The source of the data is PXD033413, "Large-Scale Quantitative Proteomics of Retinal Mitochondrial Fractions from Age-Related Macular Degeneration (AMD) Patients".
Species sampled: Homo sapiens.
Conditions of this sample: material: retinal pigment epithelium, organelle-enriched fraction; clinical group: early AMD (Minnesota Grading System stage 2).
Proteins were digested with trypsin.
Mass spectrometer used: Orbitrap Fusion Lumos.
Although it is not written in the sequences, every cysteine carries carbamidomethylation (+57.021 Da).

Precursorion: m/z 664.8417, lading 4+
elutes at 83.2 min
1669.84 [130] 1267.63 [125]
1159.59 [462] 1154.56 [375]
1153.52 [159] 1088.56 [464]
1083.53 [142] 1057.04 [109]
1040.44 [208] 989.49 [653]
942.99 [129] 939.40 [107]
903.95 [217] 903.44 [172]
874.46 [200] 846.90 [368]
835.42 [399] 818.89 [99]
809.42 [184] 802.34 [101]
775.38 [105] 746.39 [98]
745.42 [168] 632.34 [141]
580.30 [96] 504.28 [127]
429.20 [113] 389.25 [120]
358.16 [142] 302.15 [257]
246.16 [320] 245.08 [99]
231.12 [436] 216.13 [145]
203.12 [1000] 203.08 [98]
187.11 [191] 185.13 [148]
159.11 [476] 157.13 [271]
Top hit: VMALEDLSKPGDGAIAVDELQDNKK [high]
Chemical formula: C113H190N30O41S | Calculated mass: 2655.3425 Da | Mass error: -1.8 ppm | Cleavages seen: 13 of 24 | From protein: Sodium/potassium/calcium exchanger 1 (SLC24A1, O60721) | Protein positions: 622-646
Interpreted peaks: 157.13 int AL-28 | 185.13 int AL | 203.08 int MA | 203.12 a2 | 216.13 int SK | 231.12 b2 | 245.08 int ED | 302.15 b3 | 358.16 int LED | 389.25 y3 | 429.20 int ALED | 504.28 y4 | 580.30 y10^2+ | 632.34 y5 | 745.42 y6 | 809.42 y23^3+ | 835.42 y16^2+ | 874.46 y7 | 942.99 y18^2+ | 989.49 y8 | 1057.04 y20^2+ | 1088.56 y9 | 1159.59 y10 | 1669.84 y16
Probable co-eluting peptide: SVIGSGPQLLTHYYDDAR [z=3] - 187.11 b2 | 246.16 y2 | 802.34 y6 | 939.40 y7 | 1040.44 y8 | 1153.52 y9